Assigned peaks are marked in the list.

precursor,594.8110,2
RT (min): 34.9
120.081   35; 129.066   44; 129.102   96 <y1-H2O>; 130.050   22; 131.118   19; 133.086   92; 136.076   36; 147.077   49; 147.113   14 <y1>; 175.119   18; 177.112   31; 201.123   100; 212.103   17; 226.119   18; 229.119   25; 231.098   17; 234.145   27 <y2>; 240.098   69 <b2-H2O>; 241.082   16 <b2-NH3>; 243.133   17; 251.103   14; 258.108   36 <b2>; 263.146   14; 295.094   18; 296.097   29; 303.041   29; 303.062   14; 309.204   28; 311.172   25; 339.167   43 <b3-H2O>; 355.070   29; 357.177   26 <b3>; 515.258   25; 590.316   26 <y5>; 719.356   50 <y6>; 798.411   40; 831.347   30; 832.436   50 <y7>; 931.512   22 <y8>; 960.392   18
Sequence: EQVLENLESK
How sure: secure
Other candidates: nothing close
Mods: none; Molecular formula: C50H85N13O20; Error: +3.4 ppm; Matched intensity: 36%; Bonds covered: 6 of 9; Species: Homo sapiens; Measured neutral mass: 1187.607 Da; Peptide ends: one end was not made by the enzyme

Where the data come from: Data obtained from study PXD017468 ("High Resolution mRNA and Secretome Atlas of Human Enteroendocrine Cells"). Sample origin: Homo sapiens. Recorded for this sample: material: organoid conditioned medium; treatment: forskolin; dose: 10 µM; time: 24 h secretion after 5 days differentiation; extract: 10 kDa filtrate, endogenous peptides. Digestion was done with trypsin. Fragmentation: HCD; instrument: Q Exactive HF.